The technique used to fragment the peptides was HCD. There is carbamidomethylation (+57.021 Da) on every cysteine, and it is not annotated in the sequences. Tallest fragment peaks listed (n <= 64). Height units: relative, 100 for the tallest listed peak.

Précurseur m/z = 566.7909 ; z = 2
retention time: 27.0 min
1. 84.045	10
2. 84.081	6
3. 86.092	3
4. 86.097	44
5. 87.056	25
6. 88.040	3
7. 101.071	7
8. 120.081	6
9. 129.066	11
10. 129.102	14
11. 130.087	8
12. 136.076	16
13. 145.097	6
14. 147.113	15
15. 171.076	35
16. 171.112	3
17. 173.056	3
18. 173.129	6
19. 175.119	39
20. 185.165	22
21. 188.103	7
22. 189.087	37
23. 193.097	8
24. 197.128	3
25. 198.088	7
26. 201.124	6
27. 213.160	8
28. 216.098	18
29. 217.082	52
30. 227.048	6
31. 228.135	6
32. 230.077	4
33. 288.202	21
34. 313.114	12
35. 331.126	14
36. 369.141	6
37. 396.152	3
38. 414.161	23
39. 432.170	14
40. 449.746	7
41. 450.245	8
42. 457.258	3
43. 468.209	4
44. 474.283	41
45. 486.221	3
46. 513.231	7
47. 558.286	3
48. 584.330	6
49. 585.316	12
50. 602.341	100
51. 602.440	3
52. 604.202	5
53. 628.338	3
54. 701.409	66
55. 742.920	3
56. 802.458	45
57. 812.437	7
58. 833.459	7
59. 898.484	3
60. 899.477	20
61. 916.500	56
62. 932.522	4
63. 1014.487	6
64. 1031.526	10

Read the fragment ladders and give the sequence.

The precursor is at m/z 566.7909, its charge is 2+, and its neutral mass is 1131.567 Da.

Reading the y ions from the C-terminus, with water plus a proton (19.018) as the start:
y1 175.119: +156.101 = R
y2 288.202: +113.083 = L/I
y3 474.283: +186.081 = W
y4 602.341: +128.058 = Q
y5 701.409: +99.068 = V
y6 802.458: +101.049 = T
y7 916.500: +114.042 = N
y8 1031.526: +115.026 = D
Last y ion to MH+: 101.05 = T

Stepping through the b ions from the N-terminus, beginning from a proton (1.007):
b2 217.082: +216.075 = a gap that fits D + T, or E + S (order open)
b3 331.126: +114.044 = N
b4 432.170: +101.044 = T

The peptide that matches is TDNTVQWLR, with a calculated mass of 1131.567 Da. Note that the steps do not separate L from I.

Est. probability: 99%
Peak identities: 84.045 (Q-17 immonium); 86.097 (L/I immonium); 87.056 (N immonium); 88.040 (D immonium); 101.071 (Q immonium); 173.129 (internal TV-28); 175.119 (y1); 188.103 (internal NT-28); 189.087 (a2); 198.088 (internal NT-18); 201.124 (internal TV); 216.098 (internal NT); 217.082 (b2); 228.135 (internal VQ); 230.077 (internal DN); 288.202 (y2); 313.114 (b3-18); 331.126 (b3); 414.161 (b4-18); 432.170 (b4); 449.746 (y7-18(2+)); 450.245 (y7-17(2+)); 457.258 (y3-17); 474.283 (y3); 513.231 (b5-18); 584.330 (y4-18); 585.316 (y4-17); 602.341 (y4); 701.409 (y5); 802.458 (y6); 898.484 (y7-18); 899.477 (y7-17); 916.500 (y7); 1031.526 (y8)